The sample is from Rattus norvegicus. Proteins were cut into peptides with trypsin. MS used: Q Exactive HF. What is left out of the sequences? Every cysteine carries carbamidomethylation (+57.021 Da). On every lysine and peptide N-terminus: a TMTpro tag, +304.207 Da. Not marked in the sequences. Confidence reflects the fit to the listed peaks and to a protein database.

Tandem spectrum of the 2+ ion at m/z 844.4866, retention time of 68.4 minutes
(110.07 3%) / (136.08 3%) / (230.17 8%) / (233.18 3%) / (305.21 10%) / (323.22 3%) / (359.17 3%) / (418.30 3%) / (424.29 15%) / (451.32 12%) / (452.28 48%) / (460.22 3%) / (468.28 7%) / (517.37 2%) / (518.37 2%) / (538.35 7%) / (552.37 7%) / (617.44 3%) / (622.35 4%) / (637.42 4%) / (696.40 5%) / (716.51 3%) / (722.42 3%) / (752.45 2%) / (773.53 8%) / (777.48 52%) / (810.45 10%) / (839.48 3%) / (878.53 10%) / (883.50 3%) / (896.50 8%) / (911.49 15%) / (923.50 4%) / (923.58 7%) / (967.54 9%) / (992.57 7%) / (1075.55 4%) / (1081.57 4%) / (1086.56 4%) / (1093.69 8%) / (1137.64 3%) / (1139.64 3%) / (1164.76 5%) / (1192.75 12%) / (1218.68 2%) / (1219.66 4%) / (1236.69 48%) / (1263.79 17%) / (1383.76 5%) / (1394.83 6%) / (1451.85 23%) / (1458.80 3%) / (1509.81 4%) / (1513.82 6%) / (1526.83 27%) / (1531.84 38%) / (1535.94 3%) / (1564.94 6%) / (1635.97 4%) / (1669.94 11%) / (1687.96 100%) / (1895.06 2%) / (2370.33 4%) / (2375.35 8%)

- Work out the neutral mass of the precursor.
  From (m/z − 1.00728) × 2 we get 1686.959 Da.

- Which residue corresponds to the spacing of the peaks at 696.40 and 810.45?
  Observed difference: 114.05. Matching residue: asparagine (N). Residue mass: 114.04.

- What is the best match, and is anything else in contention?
  1. FPFNTPQTK (99%)

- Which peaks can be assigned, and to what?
  p at 1687.96; y4 at 777.48; b1 at 452.28; y8 at 1236.69; b5 at 911.49; a1 at 424.29; y1 at 451.32; b4 at 810.45; y5 at 878.53; cleaved tag at 305.21; y2 at 552.37; y6 at 992.57; b3 at 696.40; a5 at 883.50; internal PFNT at 460.22; y7 at 1139.64; internal PFN at 359.17; y8-H2O at 1218.68

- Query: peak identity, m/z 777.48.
  That peak, m/z 777.48, is y4: the last 4 residues (PQTK), charge 1+.

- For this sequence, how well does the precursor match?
  The computed m/z is 844.4868; the error is therefore -0.2 ppm.

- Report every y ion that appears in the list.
  y1, y2, y4, y5, y6, y7 and y8.

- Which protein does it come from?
  Asparagine synthetase [glutamine-hydrolyzing] (Asns, P49088), residues 505 to 513.